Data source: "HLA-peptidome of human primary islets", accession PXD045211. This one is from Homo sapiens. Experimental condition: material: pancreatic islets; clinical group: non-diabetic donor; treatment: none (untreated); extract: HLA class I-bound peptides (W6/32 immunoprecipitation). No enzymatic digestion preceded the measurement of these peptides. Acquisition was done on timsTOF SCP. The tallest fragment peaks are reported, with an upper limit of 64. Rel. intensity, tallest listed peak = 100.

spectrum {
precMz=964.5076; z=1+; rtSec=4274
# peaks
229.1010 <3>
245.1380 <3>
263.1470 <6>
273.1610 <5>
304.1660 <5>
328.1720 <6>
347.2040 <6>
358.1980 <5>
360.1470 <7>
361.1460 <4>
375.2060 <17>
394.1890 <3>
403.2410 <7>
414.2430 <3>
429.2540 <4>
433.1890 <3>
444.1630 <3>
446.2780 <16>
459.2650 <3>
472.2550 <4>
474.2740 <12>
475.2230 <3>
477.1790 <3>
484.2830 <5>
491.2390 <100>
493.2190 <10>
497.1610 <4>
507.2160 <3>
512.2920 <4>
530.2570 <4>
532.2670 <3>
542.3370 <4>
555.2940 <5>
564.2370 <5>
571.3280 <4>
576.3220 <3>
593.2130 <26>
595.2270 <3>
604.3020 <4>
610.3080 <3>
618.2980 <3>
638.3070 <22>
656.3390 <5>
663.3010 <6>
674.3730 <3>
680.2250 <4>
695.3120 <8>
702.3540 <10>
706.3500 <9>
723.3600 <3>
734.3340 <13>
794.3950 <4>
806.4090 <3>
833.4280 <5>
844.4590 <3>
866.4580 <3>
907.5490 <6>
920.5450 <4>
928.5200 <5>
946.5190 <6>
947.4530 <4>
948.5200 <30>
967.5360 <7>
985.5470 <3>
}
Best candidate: VAVGFPMMI (confidence 99%)
Mods: none
Chemical formula: C45H73N9O10S2
Theoretical neutral mass: 963.4922 Da
Mass error: +8.4 ppm
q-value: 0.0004
Residues whose order the peaks leave open: V1-A2
Assigned peaks:
ion	m/z
y2	263.1470
y3	394.1890
y4	491.2390
y5	638.3070
y6	695.3120
y7	794.3950
b5	474.2740
b6	571.3280
b7	702.3540
b8	833.4280
y2-H2O	245.1380
a5	446.2780
a7	674.3730
precursor-H2O	946.5190
precursor-NH3	947.4530
internal VGF	304.1660
internal PMM	360.1470
internal AVGF	375.2060
internal GFPM	433.1890
internal FPMM	507.2160